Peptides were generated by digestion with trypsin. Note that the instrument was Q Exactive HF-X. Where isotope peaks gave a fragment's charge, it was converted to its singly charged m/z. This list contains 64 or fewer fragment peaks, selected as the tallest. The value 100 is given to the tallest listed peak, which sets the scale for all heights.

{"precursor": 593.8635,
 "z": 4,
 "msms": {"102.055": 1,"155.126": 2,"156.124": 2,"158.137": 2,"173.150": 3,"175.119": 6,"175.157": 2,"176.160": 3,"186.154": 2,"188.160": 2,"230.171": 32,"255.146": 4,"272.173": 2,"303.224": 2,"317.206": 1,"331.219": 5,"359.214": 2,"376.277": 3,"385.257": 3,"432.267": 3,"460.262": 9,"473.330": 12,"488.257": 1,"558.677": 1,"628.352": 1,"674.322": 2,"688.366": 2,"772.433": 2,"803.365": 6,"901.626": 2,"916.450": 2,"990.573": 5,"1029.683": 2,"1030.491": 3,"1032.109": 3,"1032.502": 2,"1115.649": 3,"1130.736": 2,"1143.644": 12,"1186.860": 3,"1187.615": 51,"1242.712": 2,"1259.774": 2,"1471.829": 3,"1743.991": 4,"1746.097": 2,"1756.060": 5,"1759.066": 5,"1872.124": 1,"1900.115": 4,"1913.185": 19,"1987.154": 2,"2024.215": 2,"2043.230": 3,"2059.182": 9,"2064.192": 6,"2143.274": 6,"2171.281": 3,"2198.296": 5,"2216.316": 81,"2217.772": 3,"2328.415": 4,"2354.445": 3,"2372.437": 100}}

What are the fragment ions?
Imm-E = 102.055 | cleaved tag = 230.171 | a1 = 303.224 | b1 = 331.219 | y1 = 376.277 | a2 = 432.267 | b2 = 460.262 | y2 = 473.330 | b4 = 628.352 | y4 = 901.626 | b14-NH3++ = 990.573 | y6 = 1029.683 | y7 = 1130.736 | b8 = 1242.712 | y8 = 1259.774 | b11 = 1471.829 | a13 = 1872.124 | b13 = 1900.115 | y13 = 1913.185 | y14-H2O = 2024.215 | parent = 2372.437

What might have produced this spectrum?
{"[+229.1629]-TEPAAGK[+229.1629]ETGAAK[+229.1629]PK[+229.1629]": 0.99}

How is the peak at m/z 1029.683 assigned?
The peak at m/z 1029.683 comes from y6, that is, the last 6 residues (GAAKPK), charge 1+.

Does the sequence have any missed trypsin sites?
Missed sites: 1, after K7.

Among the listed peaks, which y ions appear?
y1, y2, y4, y6, y7, y8 and y13.